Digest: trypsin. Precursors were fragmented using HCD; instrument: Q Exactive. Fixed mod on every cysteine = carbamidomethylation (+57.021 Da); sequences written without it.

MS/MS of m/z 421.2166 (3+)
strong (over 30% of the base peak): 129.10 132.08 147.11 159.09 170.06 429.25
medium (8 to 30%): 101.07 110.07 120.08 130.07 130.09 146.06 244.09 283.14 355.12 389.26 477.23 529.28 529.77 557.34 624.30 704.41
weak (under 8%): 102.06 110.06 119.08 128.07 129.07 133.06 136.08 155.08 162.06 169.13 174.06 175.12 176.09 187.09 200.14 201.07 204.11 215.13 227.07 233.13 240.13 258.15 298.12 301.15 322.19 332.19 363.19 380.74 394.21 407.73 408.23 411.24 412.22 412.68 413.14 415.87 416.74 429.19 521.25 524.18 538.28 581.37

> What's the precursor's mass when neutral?
1260.628 Da. Working: subtract the proton mass 1.00728 from the m/z, then multiply by 3.

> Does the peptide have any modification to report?
No, none to report.

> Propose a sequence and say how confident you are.
WQDQFKPGQK (confidence 0.99)

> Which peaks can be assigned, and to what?
101.07  immonium Q
120.08  immonium F
129.10  y1-H2O
130.09  y1-NH3
147.11  y1
159.09  immonium W
215.13  y4^2
258.15  y2-NH3
283.14  internal-PGQ
298.12  b2-NH3
332.19  y3
408.23  y7-NH3^2
411.24  y4-H2O
412.22  y4-NH3
413.14  b3-NH3
416.74  y7^2
429.25  y4
529.28  y9-H2O^2
529.77  y9-NH3^2
538.28  y9^2
557.34  y5
704.41  y6

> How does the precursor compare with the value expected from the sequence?
The error is +2.3 ppm relative to the theoretical m/z of 421.2157.

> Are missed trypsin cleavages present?
Zero missed sites.